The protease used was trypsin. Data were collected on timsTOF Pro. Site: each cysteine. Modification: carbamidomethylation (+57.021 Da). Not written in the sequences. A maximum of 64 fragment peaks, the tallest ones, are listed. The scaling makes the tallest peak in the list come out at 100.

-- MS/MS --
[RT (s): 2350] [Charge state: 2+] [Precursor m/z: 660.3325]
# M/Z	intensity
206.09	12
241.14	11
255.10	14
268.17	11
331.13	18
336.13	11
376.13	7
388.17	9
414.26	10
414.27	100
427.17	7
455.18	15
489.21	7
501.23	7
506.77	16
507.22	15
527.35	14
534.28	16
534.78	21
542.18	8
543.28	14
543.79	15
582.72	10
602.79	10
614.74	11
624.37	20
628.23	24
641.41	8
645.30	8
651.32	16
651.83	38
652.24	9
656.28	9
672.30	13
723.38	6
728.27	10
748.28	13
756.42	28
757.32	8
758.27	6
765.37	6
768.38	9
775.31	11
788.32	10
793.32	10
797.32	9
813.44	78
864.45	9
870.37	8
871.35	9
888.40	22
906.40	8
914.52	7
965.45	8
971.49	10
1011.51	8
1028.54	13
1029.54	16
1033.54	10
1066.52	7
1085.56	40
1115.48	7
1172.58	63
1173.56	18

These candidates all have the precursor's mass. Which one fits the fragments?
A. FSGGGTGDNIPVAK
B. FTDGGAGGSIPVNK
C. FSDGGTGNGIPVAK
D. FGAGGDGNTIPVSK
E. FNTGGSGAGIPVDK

It is A, FSGGGTGDNIPVAK.

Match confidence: almost certain, 99%
Peak identities:
414.27,y4
527.35,y5
641.41,y6
756.42,y7
813.44,y8
1028.54,y11
1085.56,y12
543.28,y12++
1172.58,y13
507.22,b6
793.32,b9
906.40,b10
1173.56,b13
624.37,y6-NH3
1011.51,y11-NH3
534.28,y12-H2O++
388.17,b5-H2O
489.21,b6-H2O
775.31,b9-H2O
888.40,b10-H2O
651.32,precursor-H2O++
651.83,precursor-NH3++
268.17,internal-PVA
534.78,y12-H2O++ 13C
1029.54,y11 13C